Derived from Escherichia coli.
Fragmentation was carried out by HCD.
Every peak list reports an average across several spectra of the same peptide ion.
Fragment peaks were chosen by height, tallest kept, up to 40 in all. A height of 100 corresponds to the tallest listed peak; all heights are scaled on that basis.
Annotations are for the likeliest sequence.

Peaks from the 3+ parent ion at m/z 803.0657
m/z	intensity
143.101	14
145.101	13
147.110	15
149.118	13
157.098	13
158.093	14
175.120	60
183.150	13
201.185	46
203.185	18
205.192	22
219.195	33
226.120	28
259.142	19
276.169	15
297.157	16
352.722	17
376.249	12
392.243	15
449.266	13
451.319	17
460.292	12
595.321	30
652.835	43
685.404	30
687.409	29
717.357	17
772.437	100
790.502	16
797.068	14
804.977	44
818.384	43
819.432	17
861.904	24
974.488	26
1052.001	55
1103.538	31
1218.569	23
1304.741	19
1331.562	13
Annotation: y1 +R 175.12; y2 +T 276.17; y4 +AI 460.29; y6 +PQ 685.40; y7 +S 772.44; y9 +SD 974.49; y10 +E 1103.54; y11 +D 1218.57; b1 +[+304.2054]-S 392.24; b2 +G 449.27; b4 2+ +VR 352.72; b8 2+ 595.32; b9 2+ +D 652.84; b10 2+ +E 717.36; b12 2+ +SD 818.38; b13 2+ +S 861.90; y1-NH3 158.09; y2-NH3 259.14; b4-NH3 687.41; precursor-H2O 3+ 797.07; internal-GV 157.10; internal-PQ 226.12; internal-PQA 297.16
Putative IDs:
- [+304.2054]-SGVRPLC[+57.0215]DDESDSPQAITR (confidence 0.99)
Elemental formula: C91[13C]7H163N30[15N]O37S
Intensity explained: 62%
Cleavages seen: 11 of 18
Source protein: Aerobic glycerol-3-phosphate dehydrogenase (glpD, P13035)